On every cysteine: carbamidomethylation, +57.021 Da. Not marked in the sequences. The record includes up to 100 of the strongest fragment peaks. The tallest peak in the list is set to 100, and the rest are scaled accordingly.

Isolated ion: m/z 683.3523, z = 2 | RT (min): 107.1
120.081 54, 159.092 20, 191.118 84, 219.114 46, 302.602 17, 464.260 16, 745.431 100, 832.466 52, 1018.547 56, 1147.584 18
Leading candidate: AFEWSPALFAAR, highly likely, 90%
Elemental formula: C66H92N16O16; Monoisotopic mass: 1364.6877 Da; Explained intensity: 96%; Order not fixed by the main ion series: A1-F2, P6-L8, F9-R12
Peak annotations: 120.081 immonium F | 159.092 immonium W | 191.118 a(2) | 219.114 b(2) | 464.260 y(4) | 745.431 y(7) | 832.466 y(8) | 1018.547 y(9) | 1147.584 y(10)

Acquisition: Sample origin: Microbacterium sp. Conditions of this sample: strain: Viu2A. The protease here was trypsin. Instrument = Q Exactive HF.